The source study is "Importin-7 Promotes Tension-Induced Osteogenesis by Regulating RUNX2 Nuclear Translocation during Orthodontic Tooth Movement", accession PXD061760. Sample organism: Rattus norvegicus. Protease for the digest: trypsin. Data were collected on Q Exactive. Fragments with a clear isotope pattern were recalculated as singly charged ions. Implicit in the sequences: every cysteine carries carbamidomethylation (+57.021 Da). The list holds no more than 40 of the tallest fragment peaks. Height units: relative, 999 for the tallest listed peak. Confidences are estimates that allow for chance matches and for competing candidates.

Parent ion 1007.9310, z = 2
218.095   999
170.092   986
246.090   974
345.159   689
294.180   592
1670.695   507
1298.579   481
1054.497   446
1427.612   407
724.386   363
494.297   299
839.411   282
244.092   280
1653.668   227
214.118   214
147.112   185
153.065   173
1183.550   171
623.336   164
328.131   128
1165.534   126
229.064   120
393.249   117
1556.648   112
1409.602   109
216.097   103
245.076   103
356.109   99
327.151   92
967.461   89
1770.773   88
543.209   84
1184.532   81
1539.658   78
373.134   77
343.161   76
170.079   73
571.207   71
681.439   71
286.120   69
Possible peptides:
1) NMVNEEDESQDTETVFK: confident, 99%
Mods: none
Molecular formula: C82H127N21O36S
Precursor error: +0.1 ppm
Share of listed intensity explained: 82%
Bonds covered: 15 of 16
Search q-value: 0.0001
Fragment assignments: 218.095 -> a2 | 246.090 -> b2 | 345.159 -> b3 | 294.180 -> y2 | 1670.695 -> y14 | 1298.579 -> y11 | 1054.497 -> y9 | 1427.612 -> y12 | 724.386 -> y6 | 494.297 -> y4 | 839.411 -> y7 | 244.092 -> internal NE | 1653.668 -> y14-NH3 | 214.118 -> internal VN | 147.112 -> y1 | 1183.550 -> y10 | 623.336 -> y5 | 328.131 -> b3-NH3 | 1165.534 -> y10-H2O | 229.064 -> b2-NH3 | 393.249 -> y3 | 1556.648 -> y13 | 1409.602 -> y12-H2O | 216.097 -> internal SQ | 245.076 -> internal ED | 327.151 -> b3-H2O | 967.461 -> y8 | 373.134 -> internal NEE | 343.161 -> internal VNE